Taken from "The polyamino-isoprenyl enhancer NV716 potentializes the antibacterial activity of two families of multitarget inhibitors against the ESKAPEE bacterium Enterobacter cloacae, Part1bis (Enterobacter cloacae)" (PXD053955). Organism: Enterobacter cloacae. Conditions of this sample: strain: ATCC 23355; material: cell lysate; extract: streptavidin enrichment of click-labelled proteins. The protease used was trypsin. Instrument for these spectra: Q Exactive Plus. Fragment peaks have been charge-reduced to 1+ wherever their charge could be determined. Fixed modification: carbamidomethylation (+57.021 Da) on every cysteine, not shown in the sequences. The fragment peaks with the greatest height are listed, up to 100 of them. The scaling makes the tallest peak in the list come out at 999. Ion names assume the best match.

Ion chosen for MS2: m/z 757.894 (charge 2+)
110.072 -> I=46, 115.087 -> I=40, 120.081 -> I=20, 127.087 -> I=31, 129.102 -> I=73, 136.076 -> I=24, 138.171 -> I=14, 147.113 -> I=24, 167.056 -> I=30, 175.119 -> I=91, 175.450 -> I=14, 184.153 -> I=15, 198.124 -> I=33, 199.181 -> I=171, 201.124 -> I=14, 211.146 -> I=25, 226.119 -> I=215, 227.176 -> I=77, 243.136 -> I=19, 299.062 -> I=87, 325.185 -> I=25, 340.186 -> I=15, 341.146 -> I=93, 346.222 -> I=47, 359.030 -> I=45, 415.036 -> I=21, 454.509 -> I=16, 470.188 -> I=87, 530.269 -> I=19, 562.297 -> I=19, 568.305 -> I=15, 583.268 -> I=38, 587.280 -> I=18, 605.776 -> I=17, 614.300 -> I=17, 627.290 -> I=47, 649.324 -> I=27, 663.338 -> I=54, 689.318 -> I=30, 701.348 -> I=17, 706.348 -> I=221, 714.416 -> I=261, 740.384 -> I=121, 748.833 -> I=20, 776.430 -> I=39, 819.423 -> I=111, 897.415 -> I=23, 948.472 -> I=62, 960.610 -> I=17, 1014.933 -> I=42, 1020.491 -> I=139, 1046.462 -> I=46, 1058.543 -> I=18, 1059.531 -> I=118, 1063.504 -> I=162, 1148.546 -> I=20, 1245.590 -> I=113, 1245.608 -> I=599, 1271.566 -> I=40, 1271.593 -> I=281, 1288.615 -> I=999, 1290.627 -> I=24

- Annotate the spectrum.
  175.119 → y1
198.124 → int PQ-CO
199.181 → a2
211.146 → int IP
226.119 → int PQ
227.176 → b2
243.136 → int EL
341.146 → int PQD
346.222 → y2
470.188 → int PQDE
562.297 → y4
587.280 → y10-H2O++
649.324 → y5
689.318 → y6-NH3
701.348 → y12++
706.348 → y6
819.423 → y7
948.472 → y8
1046.462 → y9-NH3
1063.504 → y9
1271.593 → y11-NH3
1288.615 → y11

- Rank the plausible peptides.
  IIPQDELGSSEK[Carbamyl]R
Probability correct: 90%

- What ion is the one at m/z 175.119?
  m/z 175.119: y1, the last residue (R), charge 1+.

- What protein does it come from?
  Protein FdhE homolog (fdhE, A0A377LQ54), residues 5 to 17.

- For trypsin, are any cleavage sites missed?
  There are none.